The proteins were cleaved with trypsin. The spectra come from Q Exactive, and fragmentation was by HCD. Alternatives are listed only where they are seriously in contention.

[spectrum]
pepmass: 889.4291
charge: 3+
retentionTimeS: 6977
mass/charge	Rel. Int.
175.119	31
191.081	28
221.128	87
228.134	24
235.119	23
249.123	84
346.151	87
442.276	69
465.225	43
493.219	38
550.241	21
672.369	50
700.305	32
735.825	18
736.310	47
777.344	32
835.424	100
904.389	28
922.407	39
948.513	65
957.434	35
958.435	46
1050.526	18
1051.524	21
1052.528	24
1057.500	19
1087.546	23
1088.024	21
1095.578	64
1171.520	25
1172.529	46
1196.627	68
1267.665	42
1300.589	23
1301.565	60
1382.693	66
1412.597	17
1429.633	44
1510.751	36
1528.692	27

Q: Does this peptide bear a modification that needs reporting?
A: Yes, report cyclisation to pyroglutamate on the N-terminus.

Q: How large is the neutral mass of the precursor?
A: Neutral mass: 2665.265 Da; formula: (m/z − 1.00728) × 3.

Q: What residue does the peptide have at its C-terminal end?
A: R = arginine.

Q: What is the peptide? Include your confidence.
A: [Gln->pyro-Glu]-QPHFGGEVSPHQDATFLYTEPLGR (confidence 0.99)

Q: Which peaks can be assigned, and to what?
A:
- 175.119: y1
- 191.081: b2-H2O
- 221.128: TF-CO internal
- 235.119: PH internal
- 249.123: TF internal
- 346.151: b3
- 442.276: y4
- 465.225: a4
- 493.219: b4
- 550.241: b5
- 672.369: y6
- 700.305: b13^2+
- 735.825: b14^2+
- 736.310: b7
- 777.344: b15-H2O^2+
- 835.424: y7
- 904.389: b9-H2O
- 922.407: b9
- 948.513: y8
- 1095.578: y9
- 1196.627: y10
- 1267.665: y11
- 1382.693: y12
- 1510.751: y13

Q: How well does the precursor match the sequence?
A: The m/z calculates to 889.4260, so the error is +3.5 ppm.

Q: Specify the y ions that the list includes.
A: y1, y4, y6, y7, y8, y9, y10, y11, y12 and y13.

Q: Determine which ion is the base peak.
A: The peak at m/z 835.424 belongs to y7, i.e. the last 7 residues (YTEPLGR), charge 1+.

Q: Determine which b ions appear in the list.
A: b3, b4, b5, b7, b9, b13 and b14.